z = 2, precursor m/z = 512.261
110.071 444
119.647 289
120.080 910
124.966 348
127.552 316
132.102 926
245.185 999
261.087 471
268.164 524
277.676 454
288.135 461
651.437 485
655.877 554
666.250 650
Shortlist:
* MEFSGGGLLL, probability 90%
Modifications: none; Elemental formula: C46H74N10O14S; Bond coverage: 4 of 9; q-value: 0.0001; Protein match: ER membrane protein complex subunit 4 (EMC4, Q5J8M3); Residues: 174-183; Protein's organism: Homo sapiens
Interpreted peaks: y1 (132.102); y2 (245.185); b2 (261.087); b7 (666.250); imm. F (120.080)

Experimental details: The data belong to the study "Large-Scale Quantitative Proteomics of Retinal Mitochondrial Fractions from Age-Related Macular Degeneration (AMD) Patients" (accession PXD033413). The sample was taken from Homo sapiens. Sample details: material: retinal pigment epithelium, organelle-enriched fraction; clinical group: early AMD (Minnesota Grading System stage 2). The peptides come from proteins digested with trypsin. Instrument = Orbitrap Fusion Lumos.